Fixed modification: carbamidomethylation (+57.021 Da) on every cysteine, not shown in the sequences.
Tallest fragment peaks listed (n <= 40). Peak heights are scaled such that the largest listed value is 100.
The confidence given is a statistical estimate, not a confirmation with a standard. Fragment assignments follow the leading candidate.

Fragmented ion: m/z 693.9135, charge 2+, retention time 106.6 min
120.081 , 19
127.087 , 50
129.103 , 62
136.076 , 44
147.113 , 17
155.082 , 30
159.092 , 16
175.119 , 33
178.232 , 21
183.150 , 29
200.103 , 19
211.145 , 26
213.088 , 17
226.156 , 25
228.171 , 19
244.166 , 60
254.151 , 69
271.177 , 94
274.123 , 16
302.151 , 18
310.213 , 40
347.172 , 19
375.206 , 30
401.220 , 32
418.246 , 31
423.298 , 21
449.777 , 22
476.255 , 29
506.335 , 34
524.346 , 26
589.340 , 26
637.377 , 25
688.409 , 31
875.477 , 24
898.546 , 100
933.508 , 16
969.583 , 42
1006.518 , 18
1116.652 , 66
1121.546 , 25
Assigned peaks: 147.113 = y1, 244.166 = y2, 375.206 = y3, 476.255 = y4, 589.340 = y5, 688.409 = y6, 898.546 = y8, 449.777 = y8^2+, 969.583 = y9, 1116.652 = y10, 271.177 = b2, 418.246 = b3, 129.103 = y1-H2O, 226.156 = y2-H2O, 254.151 = b2-NH3, 401.220 = b3-NH3, 183.150 = int. PI-CO, 211.145 = int. PI, 310.213 = int. PIV, 423.298 = int. PIVL, 524.346 = int. PIVLT, 120.081 = Imm-F
Best candidate: VK(+43.01)FAPIVLTMPK
Match confidence: uncertain, 60%
Alternative assignments: (+43.01)-VKFAPIVLTMPK, outside chance, 30%
Protein match: Cartilage intermediate layer protein 1 (CILP, O75339) | Protein's organism: Homo sapiens | Precursor neutral mass: 1385.812 Da

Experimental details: The sample derives from Homo sapiens. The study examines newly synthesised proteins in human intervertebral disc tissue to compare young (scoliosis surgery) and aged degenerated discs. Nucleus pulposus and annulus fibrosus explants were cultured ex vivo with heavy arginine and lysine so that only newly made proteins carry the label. Experimental condition: material: nucleus pulposus; treatment: ex vivo explant culture with heavy arginine and lysine in hypoxia (1% oxygen); time: 7 days; medium: arginine- and lysine-free alpha-MEM with 10% dialysed FBS, Arg6 and Lys4. The enzyme used for digestion was trypsin. Which instrument and fragmentation? Orbitrap Fusion Lumos and HCD.